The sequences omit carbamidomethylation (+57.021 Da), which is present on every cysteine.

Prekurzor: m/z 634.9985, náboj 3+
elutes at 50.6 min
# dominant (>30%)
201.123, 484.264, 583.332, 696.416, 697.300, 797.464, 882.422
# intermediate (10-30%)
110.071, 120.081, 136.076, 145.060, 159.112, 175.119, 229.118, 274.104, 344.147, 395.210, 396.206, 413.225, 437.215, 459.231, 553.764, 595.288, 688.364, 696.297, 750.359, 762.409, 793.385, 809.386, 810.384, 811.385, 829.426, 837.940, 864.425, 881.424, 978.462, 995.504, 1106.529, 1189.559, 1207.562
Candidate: DIDALHQANQTLVATHR
Assignment confidence: 99%
Not ruled out: -
Molecular formula: C80H131N27O27 | Monoisotopic mass: 1901.9708 Da | Precursor mass error: +1.5 ppm | Bonds covered: 12 of 16 | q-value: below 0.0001 | Protein: EF hand domain-containing protein (TGME49_227800, S8GFP6) | Location: 765-781 | Protein's organism: Toxoplasma gondii | Measured neutral mass: 1901.974 Da | Residues whose order the peaks leave open: D1-I2, A4-L5, H6-Q7, T15-H16
Fragment assignments: 175.119 = y1 | 413.225 = y3 | 484.264 = y4 | 583.332 = y5 | 696.416 = y6 | 797.464 = y7 | 688.364 = y12^2 | 837.940 = y15^2 | 229.118 = b2 | 344.147 = b3 | 793.385 = b7 | 864.425 = b8 | 978.462 = b9 | 1106.529 = b10 | 553.764 = b10^2 | 1207.562 = b11 | 395.210 = y3-H2O | 829.426 = y15-NH3^2 | 1189.559 = b11-H2O | 595.288 = b11-H2O^2 | 201.123 = a2 | 437.215 = int(DALH) | 110.071 = immonium H

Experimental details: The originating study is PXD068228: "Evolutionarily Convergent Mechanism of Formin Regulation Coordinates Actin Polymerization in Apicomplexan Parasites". The sample was taken from Toxoplasma gondii ME49. The protease used was trypsin. The instrument was Orbitrap Eclipse.